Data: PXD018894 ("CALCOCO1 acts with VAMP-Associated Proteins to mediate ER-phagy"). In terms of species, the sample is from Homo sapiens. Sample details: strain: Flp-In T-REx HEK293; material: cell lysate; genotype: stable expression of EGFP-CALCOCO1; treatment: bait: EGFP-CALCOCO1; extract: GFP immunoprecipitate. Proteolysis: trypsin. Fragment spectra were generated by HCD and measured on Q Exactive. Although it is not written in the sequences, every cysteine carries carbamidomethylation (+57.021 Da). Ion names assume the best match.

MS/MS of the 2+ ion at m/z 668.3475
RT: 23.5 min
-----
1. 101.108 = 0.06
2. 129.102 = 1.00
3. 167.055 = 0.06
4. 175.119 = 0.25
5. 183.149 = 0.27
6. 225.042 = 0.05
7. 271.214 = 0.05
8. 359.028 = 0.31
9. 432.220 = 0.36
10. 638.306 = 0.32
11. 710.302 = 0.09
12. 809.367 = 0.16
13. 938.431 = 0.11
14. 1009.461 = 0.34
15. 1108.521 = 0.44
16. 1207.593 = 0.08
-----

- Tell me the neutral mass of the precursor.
  It comes to 1334.680 Da, via (m/z − 1.00728) × 2.

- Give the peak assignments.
  y(1) = 175.119; y(3) = 432.220; y(5) = 710.302; y(6) = 809.367; y(7) = 938.431; y(8) = 1009.461; y(9) = 1108.521; y(10) = 1207.593; a(1) = 101.108

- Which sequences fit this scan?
  KVVAEVYDQER (confidence 0.99)

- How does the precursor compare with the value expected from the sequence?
  Theory gives m/z 668.3488; the error is then -1.9 ppm.

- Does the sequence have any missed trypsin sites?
  No cut occurred after K1, so the count is 1.